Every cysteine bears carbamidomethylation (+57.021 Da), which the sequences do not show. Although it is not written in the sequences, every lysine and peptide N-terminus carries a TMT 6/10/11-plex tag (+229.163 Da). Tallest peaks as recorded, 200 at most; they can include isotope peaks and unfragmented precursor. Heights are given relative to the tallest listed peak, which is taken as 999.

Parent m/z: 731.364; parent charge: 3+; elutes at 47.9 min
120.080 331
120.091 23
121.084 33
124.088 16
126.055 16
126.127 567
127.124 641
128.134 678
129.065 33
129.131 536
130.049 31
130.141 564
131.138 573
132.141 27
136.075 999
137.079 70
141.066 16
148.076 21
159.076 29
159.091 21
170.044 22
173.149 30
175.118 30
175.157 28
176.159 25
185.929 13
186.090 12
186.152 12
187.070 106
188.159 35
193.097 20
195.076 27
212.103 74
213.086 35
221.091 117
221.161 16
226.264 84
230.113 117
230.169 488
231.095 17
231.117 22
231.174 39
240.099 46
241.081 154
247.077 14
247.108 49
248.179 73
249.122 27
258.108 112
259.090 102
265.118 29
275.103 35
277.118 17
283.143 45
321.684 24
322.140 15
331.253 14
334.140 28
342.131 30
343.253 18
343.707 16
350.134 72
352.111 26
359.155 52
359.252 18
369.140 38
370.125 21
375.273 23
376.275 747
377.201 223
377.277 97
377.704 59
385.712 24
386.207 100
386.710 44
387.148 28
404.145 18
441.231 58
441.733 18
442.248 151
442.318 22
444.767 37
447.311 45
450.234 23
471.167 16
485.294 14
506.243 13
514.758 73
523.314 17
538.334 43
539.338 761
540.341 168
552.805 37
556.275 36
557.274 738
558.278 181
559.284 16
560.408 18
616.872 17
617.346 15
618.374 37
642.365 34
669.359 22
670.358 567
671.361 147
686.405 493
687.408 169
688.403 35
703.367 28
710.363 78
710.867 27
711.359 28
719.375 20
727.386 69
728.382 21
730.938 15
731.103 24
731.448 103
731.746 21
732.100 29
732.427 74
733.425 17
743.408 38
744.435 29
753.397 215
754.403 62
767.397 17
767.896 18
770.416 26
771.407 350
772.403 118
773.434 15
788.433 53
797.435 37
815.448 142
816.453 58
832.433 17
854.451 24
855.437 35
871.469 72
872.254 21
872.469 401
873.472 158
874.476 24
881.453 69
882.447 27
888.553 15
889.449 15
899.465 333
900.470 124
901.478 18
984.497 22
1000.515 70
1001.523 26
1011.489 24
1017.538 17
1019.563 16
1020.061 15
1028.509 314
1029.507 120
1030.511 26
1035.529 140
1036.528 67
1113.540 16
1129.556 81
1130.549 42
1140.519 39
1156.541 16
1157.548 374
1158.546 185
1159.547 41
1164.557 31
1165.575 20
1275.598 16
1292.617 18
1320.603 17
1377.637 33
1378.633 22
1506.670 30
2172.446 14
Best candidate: PDDITQEEYGEFYK (prob. 99%)
Modified residues: only the fixed ones | Molecular formula: C94[13C]8H148N18[15N]2O33 | Theoretical neutral mass: 2191.0727 Da | Protein match: Heat shock protein HSP 90-beta (HSP90AB1, P08238) | Position in protein: 293-306 | Termini: one end was not made by the enzyme
Annotation: 136.075 imm Y, 539.338 y(2), 376.275 y(1), 557.274 b(3), 128.134 reporter, 127.124 reporter, 131.138 reporter, 126.127 reporter, 670.358 b(4), 130.141 reporter, 129.131 reporter, 686.405 y(3), 230.169 whole tag, 872.469 y(5), 1157.548 b(8), 771.407 b(5), 899.465 b(6), 120.080 imm F, 1028.509 b(7), 753.397 b(5)-H2O, 1158.546 b(8) isotope, 558.278 b(3) isotope, 687.408 y(3) isotope, 540.341 y(2) isotope, 873.472 y(5) isotope, 241.081 internal EE-H2O, 442.248 b(2), 671.361 b(4) isotope, 815.448 y(4), 1035.529 y(6), 900.470 b(6) isotope, 1029.507 b(7) isotope, 230.113 internal TQ, 221.091 internal YG, 258.108 internal QE, 187.070 internal GE, 259.090 internal EE, 377.277 y(1) isotope, 1129.556 a(8), 212.103 internal TQ-H2O, 350.134 internal EYG, 871.469 a(6), 1000.515 a(7), 137.079 imm Y isotope, 881.453 b(6)-H2O, 1036.528 y(6) isotope, 754.403 b(5)-H2O isotope, 816.453 y(4) isotope, 359.155 internal TQE, 240.099 internal QE-H2O, 1130.549 a(8) isotope, 1159.547 b(8) 2nd isotope, 1140.519 b(8)-NH3, 231.174 whole tag isotope, 369.140 internal QEE-H2O, 743.408 a(5), 797.435 y(4)-H2O, 855.437 y(5)-NH3, 642.365 a(4), 121.084 imm F isotope, 1377.637 b(10), 1506.670 b(11), 159.076 internal GE-CO, 387.148 internal QEE, 334.140 internal GEF, 132.141 reporter isotope, 249.122 internal EF-CO, 1030.511 b(7) 2nd isotope, 1001.523 a(7) isotope, 854.451 y(5)-H2O, 874.476 y(5) 2nd isotope, 1011.489 b(7)-NH3, 231.117 internal TQ isotope, 1378.633 b(10) isotope, 193.097 internal YG-CO, 901.478 b(6) 2nd isotope, 1292.617 a(9), 359.252 y(1)-NH3, 277.118 internal EF, 1320.603 b(9), 231.095 internal EE-CO, 343.707 y(3)++, 559.284 b(3) 2nd isotope, 1275.598 y(8)-H2O

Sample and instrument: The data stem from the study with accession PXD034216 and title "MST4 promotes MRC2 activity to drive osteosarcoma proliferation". Organism(s): Homo sapiens. Recorded for this sample: strain: SaOS-2; material: osteosarcoma cells; tmt mix: MST4 overexpression and empty vector control, three replicates each. Protease for the digest: trypsin. Instrument and fragmentation method: Orbitrap Fusion, HCD.